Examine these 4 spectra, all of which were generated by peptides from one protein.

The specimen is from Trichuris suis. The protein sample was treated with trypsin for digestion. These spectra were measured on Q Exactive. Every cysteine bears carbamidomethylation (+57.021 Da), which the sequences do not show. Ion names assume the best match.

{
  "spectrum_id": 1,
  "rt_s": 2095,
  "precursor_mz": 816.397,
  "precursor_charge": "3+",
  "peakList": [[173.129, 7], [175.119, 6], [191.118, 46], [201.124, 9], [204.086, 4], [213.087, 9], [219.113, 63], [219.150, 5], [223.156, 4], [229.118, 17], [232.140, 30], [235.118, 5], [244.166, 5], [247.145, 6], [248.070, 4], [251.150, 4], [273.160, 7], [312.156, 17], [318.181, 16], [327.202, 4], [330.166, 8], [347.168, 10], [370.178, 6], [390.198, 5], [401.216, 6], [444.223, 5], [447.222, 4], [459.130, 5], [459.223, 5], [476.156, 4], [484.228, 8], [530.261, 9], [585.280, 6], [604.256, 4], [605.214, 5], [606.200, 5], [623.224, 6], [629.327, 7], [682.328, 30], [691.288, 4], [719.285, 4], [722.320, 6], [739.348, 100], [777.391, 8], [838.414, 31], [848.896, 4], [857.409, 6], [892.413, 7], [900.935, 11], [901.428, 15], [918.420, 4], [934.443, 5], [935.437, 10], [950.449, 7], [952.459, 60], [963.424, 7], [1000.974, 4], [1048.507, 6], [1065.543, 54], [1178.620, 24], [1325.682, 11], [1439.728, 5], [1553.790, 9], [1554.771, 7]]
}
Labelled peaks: 175.119 = y1 +R, 232.140 = y2 +G, 347.168 = y3 +D, 484.228 = y4 +H, 585.280 = y5 +T, 682.328 = y6 +P, 739.348 = y7 +G, 370.178 = y7(2+), 838.414 = y8 +V, 952.459 = y9 +N, 1065.543 = y10 +L, 1178.620 = y11 +L, 1325.682 = y12 +F, 1439.728 = y13 +N, 1553.790 = y15 +GG, 777.391 = y15(2+), 857.409 = y16(2+) +C, 900.935 = y17(2+) +S, 950.449 = y18(2+) +V, 1000.974 = y19(2+) +T, 219.113 = b2 +AF, 318.181 = b3 +V, 447.222 = b4 +E, 722.320 = y7-NH3, 934.443 = y9-H2O, 935.437 = y9-NH3, 1048.507 = y10-NH3, 848.896 = y16-NH3(2+), 892.413 = y17-NH3(2+), 530.261 = b5-H2O, 629.327 = b6-H2O, 191.118 = a2, 173.129 = internal-TV-CO, 201.124 = internal-TV, 219.150 = internal-FV-CO, 229.118 = internal-VE, 247.145 = internal-FV, 248.070 = internal-SC, 312.156 = internal-VET-H2O, 327.202 = internal-LNV, 330.166 = internal-VET
Assignment: AFVETVSCGGNFLLNVGPTHDGR
Certainty: firm

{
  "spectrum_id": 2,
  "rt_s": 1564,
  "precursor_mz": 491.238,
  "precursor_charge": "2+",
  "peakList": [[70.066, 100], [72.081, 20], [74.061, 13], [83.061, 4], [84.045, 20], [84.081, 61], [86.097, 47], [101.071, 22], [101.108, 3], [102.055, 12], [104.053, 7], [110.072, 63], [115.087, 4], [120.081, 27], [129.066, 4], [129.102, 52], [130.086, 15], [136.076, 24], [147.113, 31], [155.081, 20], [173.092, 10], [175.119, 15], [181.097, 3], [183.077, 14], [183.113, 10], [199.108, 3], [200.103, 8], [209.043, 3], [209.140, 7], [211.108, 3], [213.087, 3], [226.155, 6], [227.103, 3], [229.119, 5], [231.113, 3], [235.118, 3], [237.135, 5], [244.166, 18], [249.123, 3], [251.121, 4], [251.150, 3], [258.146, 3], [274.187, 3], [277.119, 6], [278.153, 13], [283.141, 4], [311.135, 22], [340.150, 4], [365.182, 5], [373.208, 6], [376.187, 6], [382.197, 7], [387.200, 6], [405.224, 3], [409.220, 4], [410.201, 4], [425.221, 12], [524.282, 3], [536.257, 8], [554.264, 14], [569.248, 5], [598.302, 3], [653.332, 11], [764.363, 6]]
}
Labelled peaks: 147.113 = y1 +K, 278.153 = y2 +M, 425.221 = y3 +F, 554.264 = y4 +E, 653.332 = y5 +V, 129.102 = y1-H2O, 130.086 = y1-NH3, 536.257 = y4-H2O, 764.363 = y6-NH3, 382.197 = y6-H2O(2+), 183.077 = b2-H2O, 311.135 = b3-H2O, 410.201 = b4-H2O, 102.055 = a1, 173.092 = a2, 376.187 = internal-VEF, 72.081 = imm V, 84.045 = imm E-H2O, 84.081 = imm K-NH3, 101.071 = imm Q, 101.108 = imm K, 104.053 = imm M, 120.081 = imm F
Assignment: EAQVEFMK
Certainty: firm

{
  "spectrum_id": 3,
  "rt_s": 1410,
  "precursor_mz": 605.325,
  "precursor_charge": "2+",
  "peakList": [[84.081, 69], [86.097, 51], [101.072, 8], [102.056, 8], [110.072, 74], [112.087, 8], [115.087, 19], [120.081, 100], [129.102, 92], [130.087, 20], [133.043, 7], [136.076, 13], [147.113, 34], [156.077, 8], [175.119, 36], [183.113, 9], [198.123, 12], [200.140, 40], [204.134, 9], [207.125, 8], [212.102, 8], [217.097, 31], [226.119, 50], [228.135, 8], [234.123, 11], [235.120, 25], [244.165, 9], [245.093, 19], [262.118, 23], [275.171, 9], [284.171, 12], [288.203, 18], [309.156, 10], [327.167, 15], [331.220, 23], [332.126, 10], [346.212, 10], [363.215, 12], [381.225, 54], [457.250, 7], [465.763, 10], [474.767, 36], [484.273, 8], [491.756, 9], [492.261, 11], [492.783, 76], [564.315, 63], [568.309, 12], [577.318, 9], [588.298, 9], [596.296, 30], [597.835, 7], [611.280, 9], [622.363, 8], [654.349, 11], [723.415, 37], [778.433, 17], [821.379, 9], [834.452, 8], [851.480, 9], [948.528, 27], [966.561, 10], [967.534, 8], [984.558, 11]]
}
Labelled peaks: 147.113 = y1 +K, 284.171 = y2 +H, 381.225 = y3 +P, 622.363 = y5 +LQ, 723.415 = y6 +T, 851.480 = y7 +Q, 948.528 = y8 +P, 474.767 = y8(2+), 262.118 = b2 +FN, 129.102 = y1-H2O, 130.087 = y1-NH3, 363.215 = y3-H2O, 492.261 = y4-NH3, 834.452 = y7-NH3, 465.763 = y8-H2O(2+), 245.093 = b2-NH3, 234.123 = a2, 309.156 = internal-PQT-H2O, 327.167 = internal-PQT, 568.309 = internal-PQTLQ, 84.081 = imm K-NH3, 86.097 = imm L/I, 101.072 = imm Q, 110.072 = imm H, 120.081 = imm F
Assignment: FNPQTLQPHK
Certainty: firm

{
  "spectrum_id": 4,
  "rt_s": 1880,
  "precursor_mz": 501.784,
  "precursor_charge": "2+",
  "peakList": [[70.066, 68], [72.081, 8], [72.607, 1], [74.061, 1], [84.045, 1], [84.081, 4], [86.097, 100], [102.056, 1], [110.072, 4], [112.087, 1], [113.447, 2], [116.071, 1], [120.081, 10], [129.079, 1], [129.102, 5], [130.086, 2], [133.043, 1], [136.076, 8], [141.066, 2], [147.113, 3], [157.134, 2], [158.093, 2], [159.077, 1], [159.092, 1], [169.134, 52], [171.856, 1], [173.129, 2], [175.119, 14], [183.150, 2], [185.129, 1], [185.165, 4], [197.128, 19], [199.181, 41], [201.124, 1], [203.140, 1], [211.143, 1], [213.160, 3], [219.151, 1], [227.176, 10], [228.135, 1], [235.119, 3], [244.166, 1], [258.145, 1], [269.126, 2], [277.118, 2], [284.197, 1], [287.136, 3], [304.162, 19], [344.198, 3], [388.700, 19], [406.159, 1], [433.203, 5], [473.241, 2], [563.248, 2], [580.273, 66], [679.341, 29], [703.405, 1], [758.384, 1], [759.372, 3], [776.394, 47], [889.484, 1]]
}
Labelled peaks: 175.119 = y1 +R, 304.162 = y2 +E, 433.203 = y3 +E, 580.273 = y4 +F, 679.341 = y5 +V, 776.394 = y6 +P, 388.700 = y6(2+), 889.484 = y7 +L, 227.176 = b2 +IL, 158.093 = y1-NH3, 287.136 = y2-NH3, 563.248 = y4-NH3, 758.384 = y6-H2O, 759.372 = y6-NH3, 199.181 = a2, 169.134 = internal-PV-CO, 183.150 = internal-LP-CO, 197.128 = internal-PV, 211.143 = internal-LP, 277.118 = internal-FE, 344.198 = internal-PVF, 406.159 = internal-FEE, 473.241 = internal-PVFE, 70.066 = imm P, 72.081 = imm V, 84.045 = imm E-H2O, 86.097 = imm L/I, 102.056 = imm E, 112.087 = imm R-NH3, 120.081 = imm F
Assignment: ILPVFEER
Certainty: firm

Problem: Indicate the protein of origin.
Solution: Putative alpha-L-fucosidase (M513_02208, A0A085MIA5).

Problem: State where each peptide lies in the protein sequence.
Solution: EAQVEFMK (69-76), FNPQTLQPHK (265-274), AFVETVSCGGNFLLNVGPTHDGR (306-328), ILPVFEER (329-336).

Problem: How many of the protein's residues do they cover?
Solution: 49/469 residues (10%).